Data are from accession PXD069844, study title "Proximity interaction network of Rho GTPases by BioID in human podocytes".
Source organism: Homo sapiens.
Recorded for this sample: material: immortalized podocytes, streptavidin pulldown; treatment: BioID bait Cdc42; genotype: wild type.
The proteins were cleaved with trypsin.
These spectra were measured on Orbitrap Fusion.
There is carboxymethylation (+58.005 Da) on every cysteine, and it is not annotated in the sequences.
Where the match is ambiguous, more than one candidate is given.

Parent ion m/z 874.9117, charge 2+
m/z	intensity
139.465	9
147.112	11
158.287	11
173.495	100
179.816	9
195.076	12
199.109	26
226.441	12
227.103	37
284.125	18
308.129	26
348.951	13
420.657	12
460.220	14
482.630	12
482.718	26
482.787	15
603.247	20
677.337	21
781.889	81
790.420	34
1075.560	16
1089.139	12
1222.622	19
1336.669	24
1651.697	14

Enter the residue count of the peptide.
The peptide has 17 residues.

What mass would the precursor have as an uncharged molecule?
1747.809 Da, from (m/z − 1.00728) × 2.

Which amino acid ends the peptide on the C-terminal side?
Lysine, K.

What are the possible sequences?
DAPEGGFDAVLQAAVCK
Certainty: 99%

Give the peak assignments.
m/z 147.11: y1
m/z 199.11: int(PE-CO)
m/z 227.10: int(PE)
m/z 284.13: b3
m/z 308.13: y2
m/z 603.25: int(PEGGFD)
m/z 677.34: y6
m/z 781.89: y15 2+
m/z 790.42: y7
m/z 1075.56: y10
m/z 1222.62: y11
m/z 1336.67: y13

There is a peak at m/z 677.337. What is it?
m/z 677.337, ion y6, the last 6 residues (QAAVCK), charge 1+.

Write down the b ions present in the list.
b3.